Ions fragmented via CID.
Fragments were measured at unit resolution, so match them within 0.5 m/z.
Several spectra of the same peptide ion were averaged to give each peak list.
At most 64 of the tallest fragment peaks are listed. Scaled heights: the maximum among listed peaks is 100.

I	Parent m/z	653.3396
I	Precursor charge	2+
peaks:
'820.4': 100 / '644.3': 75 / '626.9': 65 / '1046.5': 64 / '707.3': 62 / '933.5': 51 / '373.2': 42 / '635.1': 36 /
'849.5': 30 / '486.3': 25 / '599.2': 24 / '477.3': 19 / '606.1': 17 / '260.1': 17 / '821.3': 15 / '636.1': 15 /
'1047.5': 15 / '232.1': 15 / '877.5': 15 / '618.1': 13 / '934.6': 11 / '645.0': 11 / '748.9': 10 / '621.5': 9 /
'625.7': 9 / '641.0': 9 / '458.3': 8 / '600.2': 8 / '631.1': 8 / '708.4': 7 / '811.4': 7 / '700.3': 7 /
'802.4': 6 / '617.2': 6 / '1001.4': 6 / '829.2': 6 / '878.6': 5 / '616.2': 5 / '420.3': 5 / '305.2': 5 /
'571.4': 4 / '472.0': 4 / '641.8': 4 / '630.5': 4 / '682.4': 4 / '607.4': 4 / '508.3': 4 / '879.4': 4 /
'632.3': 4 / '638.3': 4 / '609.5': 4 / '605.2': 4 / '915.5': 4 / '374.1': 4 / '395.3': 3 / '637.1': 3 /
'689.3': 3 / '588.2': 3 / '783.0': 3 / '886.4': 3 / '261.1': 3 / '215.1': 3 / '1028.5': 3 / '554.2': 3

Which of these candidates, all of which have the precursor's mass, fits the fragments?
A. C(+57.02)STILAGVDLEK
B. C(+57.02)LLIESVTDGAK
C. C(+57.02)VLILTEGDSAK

Result: C, C(+57.02)VLILTEGDSAK. For the b and y ions, the match counts are 1 for A, 0 for B and 16 for C.

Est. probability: 99%
Peak annotations:
y3	305.2
y4	420.3
y5	477.3
y7	707.3
y8	820.4
y9	933.5
y10	1046.5
b2	260.1
b3	373.2
b4	486.3
b6	700.3
b8	886.4
b9	1001.4
y6-18	588.2
y7-18	689.3
y8-18	802.4
y9-18	915.5
y10-18	1028.5
b6-18	682.4
b7-18	811.4
a2	232.1
a4	458.3
a5	571.4
precursor-18^2	644.3
b3 13C	374.1
y7 13C	708.4
y8 13C	821.3
y9 13C	934.6
y10 13C	1047.5